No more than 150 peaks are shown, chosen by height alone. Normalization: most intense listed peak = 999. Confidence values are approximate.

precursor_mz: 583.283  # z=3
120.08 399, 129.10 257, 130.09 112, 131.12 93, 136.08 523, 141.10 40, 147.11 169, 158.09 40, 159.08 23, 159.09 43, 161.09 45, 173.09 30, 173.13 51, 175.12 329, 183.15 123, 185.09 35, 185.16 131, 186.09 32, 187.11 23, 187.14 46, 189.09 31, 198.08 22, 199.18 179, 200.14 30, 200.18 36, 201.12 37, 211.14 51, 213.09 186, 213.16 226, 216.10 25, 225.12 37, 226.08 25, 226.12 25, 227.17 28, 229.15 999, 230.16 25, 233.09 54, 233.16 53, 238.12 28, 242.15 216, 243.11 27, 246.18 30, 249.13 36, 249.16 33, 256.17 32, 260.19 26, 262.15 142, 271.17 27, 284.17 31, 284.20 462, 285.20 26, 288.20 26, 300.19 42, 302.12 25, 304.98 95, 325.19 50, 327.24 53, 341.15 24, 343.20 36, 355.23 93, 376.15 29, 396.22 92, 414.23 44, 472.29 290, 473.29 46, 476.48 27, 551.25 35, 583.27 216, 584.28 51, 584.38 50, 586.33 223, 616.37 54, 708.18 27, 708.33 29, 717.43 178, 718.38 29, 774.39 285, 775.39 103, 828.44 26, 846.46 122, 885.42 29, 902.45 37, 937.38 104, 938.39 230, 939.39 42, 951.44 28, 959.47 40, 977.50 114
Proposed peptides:
1) LQTAPDYGQGMNPISR - confident
Modifications: none
Monoisotopic mass: 1746.8359 Da
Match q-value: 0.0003
Protein match: Double-stranded RNA-binding protein Staufen homolog 1 (Stau1, Q3UKX3)
Position in protein: 290-305
Order not fixed by the main ion series: L1-Q2, P5-Y7, G10-M11, P13-I14
What each peak is: 175.12 (y1); 262.15 (y2); 472.29 (y4); 586.33 (y5); 774.39 (y7); 902.45 (y8); 959.47 (y9); 242.15 (b2); 343.20 (b3); 414.23 (b4); 158.09 (y1-NH3); 885.42 (y8-NH3); 225.12 (b2-NH3); 325.19 (b3-H2O); 396.22 (b4-H2O); 243.11 (internal-GQG); 376.15 (internal-PDY); 136.08 (imm(Y)); 473.29 (y4 iso1); 775.39 (y7 iso1)

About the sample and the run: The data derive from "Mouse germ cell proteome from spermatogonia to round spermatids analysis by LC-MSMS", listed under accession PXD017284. The sample was obtained from Mus musculus. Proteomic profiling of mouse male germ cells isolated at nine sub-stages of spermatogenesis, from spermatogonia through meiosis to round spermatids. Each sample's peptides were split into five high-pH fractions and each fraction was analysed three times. Recorded for this sample: material: male germ cells; fraction: fraction 3. Proteolytic enzyme: trypsin. Fragment spectra were generated by HCD and measured on Q Exactive HF.